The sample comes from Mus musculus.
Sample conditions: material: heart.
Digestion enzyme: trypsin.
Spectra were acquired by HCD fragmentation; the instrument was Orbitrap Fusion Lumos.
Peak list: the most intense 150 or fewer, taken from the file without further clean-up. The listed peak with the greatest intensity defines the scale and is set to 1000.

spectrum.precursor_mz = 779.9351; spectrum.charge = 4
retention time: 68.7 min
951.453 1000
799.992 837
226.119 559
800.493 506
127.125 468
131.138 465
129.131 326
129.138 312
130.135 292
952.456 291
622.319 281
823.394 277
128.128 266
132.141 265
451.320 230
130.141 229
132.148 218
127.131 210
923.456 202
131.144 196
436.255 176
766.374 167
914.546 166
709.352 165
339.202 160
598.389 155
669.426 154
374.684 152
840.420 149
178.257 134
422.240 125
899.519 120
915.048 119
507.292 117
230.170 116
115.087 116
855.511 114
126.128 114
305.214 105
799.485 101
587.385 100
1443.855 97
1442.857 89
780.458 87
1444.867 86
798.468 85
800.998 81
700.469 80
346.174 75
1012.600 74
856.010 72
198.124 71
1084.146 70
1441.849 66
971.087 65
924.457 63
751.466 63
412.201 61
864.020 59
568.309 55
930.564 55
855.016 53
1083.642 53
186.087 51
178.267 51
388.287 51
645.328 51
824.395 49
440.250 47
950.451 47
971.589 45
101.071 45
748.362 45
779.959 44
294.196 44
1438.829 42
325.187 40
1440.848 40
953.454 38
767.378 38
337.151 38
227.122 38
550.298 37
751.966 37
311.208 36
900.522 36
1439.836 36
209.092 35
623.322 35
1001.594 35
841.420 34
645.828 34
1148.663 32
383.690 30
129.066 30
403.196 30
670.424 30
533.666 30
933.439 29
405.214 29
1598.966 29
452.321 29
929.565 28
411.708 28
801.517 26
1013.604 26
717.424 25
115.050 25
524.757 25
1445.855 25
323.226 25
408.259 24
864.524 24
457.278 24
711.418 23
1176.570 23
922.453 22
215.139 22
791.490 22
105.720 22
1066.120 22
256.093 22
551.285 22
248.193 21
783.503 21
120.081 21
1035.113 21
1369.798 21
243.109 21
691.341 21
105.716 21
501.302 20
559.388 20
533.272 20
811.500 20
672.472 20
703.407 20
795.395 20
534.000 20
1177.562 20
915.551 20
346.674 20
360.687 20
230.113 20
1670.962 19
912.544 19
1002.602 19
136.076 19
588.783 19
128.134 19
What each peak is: b7+ at 951.453, y9++ at 799.992, internal QP at 226.119, y9++ isotope at 800.493, tag reporter at 127.125, tag reporter at 131.138, tag reporter at 129.131, tag reporter at 129.138, tag reporter at 130.135, b7+ isotope at 952.456, b3+ at 622.319, b6+ at 823.394, tag reporter at 128.128, tag reporter at 132.141, y1+ at 451.320, tag reporter at 130.141, tag reporter at 132.148, tag reporter at 127.131, a7+ at 923.456, tag reporter at 131.144, b1+ at 436.255, b5+ at 766.374, y11++ at 914.546, b4+ at 709.352, internal PQL at 339.202, y2+ at 598.389, y3+ at 669.426, y5+ at 899.519, y11++ isotope at 915.048, b2+ at 507.292, y10-NH3++ at 855.511, tag reporter at 126.128, cleaved tag at 305.214, internal PGK[+304.2071] at 587.385, y4-H2O+ at 780.458, y4+ at 798.468, y9++ 2nd isotope at 800.998, internal PGK[+304.2071]L at 700.469, y6+ at 1012.600, y10-NH3++ isotope at 856.010, internal QP-CO at 198.124, y14++ isotope at 1084.146, y12++ at 971.087, a7+ isotope at 924.457, y8++ at 751.466, y10++ at 864.020, internal PQLTQ at 568.309, internal PGK[+304.2071]LTE at 930.564, y10-H2O++ at 855.016, y14++ at 1083.642, internal GQ at 186.087, b6+ isotope at 824.395, internal PQLT at 440.250, y12++ isotope at 971.589, Q immonium at 101.071, b5-H2O+ at 748.362, b7+ 2nd isotope at 953.454, b5+ isotope at 767.378, internal QP isotope at 227.122, y8++ isotope at 751.966, y5+ isotope at 900.522, b3+ isotope at 623.322, y3+ isotope at 670.424, y9+++ at 533.666, b7-H2O+ at 933.439, y9+ at 1598.966, y1+ isotope at 452.321, internal PGK[+304.2071]LT at 801.517, y6+ isotope at 1013.604, internal GG at 115.050, a1+ at 408.259, y10++ isotope at 864.524, b9+ at 1176.570, internal LT at 215.139, F immonium at 120.081, y13++ at 1035.113, internal GGQ at 243.109, b4-H2O+ at 691.341, a6+ at 795.395, y9+++ isotope at 534.000, y11++ 2nd isotope at 915.551, internal TQ at 230.113, tag reporter at 128.134
Candidate sequences:
- [+304.2071]-MADSGGQPQLTQPGK[+304.2071]LTEAFK[+304.2071] | 99%
Modified residues: a TMTpro tag on the N-terminus, a TMTpro tag on K15 and a TMTpro tag on K21
Chemical formula: C119[13C]21H229N29[15N]6O41S
Calculated monoisotopic mass: 3115.7158 Da
Matched intensity: 80%
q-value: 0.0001
Protein: Protein NDRG2 (Ndrg2, Q9QYG0)
Position in protein: 288-308
Species: Mus musculus
Measured neutral mass: 3115.711 Da